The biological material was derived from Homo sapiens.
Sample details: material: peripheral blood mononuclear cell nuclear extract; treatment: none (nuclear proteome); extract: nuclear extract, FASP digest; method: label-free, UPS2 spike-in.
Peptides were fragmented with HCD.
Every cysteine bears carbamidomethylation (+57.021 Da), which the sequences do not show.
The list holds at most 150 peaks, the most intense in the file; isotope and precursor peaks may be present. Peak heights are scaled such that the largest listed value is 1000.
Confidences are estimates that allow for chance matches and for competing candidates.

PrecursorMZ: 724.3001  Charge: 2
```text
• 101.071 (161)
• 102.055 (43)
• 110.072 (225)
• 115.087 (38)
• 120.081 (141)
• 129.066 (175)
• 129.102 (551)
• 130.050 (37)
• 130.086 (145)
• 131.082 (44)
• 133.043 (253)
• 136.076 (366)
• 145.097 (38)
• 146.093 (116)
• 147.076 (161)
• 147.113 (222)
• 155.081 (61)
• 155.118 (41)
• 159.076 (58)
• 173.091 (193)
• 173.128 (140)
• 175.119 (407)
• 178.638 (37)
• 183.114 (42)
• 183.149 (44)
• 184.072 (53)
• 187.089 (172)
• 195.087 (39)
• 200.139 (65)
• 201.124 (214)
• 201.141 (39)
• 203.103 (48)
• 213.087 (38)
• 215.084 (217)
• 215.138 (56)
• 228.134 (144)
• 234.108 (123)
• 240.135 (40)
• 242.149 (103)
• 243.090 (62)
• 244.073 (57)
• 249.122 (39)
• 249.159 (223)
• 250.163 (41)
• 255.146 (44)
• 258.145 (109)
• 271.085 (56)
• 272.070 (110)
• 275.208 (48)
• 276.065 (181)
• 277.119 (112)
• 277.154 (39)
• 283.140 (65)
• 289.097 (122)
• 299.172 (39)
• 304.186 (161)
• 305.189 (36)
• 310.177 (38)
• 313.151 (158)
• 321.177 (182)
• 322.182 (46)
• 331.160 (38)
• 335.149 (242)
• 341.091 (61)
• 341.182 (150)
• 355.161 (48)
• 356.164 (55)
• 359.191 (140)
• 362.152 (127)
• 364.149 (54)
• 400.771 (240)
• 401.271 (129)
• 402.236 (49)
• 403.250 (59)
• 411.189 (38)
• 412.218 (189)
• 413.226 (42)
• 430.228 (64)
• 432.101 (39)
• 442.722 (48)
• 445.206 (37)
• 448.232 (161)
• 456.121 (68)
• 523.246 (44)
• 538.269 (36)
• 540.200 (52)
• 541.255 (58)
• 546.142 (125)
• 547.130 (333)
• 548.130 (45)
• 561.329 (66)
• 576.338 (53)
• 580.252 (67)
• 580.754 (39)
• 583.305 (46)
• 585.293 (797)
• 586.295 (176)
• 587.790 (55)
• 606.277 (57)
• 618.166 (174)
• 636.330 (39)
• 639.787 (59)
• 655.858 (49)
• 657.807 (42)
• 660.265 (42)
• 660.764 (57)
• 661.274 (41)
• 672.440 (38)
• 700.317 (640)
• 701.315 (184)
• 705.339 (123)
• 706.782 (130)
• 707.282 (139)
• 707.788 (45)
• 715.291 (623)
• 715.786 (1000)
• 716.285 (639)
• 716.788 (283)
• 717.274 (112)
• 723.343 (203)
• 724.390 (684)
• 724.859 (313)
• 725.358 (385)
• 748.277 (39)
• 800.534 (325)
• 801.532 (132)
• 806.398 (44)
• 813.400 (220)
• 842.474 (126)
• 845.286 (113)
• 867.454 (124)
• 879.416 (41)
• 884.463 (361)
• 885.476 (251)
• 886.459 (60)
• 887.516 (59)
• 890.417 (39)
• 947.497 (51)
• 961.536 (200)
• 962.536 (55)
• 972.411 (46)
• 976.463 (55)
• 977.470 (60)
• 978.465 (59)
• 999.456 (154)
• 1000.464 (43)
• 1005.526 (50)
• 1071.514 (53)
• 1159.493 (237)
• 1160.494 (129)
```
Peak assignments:
ion	m/z
y1+ +R	175.119
y2+ +C	335.149
y3+ +L	448.232
y4+ +H	585.293
y5+ +D	700.317
y6+ +I	813.400
y7++ +A	442.722
y8+ +D	999.456
y9+ +C	1159.493
y9++	580.252
y10++ +C	660.265
b2+ +QC	289.097
b6+	748.277
b2-H2O+	271.085
b2-NH3+	272.070
b3-NH3+	432.101
b4-H2O+	546.142
b4-NH3+	547.130
b5-NH3+	618.166
b7-H2O+	845.286
a1+	101.071
parent-H2O++	715.291
parent-NH3++	715.786
immonium H	110.072
immonium C(cam)	133.043
b4-NH3+ M+1	548.130
y9++ M+1	580.754
y4+ M+1	586.295
y10++ M+1	660.764
y5+ M+1	701.315
parent-NH3++ M+1	716.285
parent-NH3++ M+2	716.788
y8+ M+1	1000.464
y9+ M+1	1160.494
ID: QCCDAIDHLCR
Confidence: 0.99
Runners-up: none close
Error: +3.7 ppm
Source protein: DNA-dependent protein kinase catalytic subunit (PRKDC, P78527)
Location: 1126-1136
Protein's organism: Homo sapiens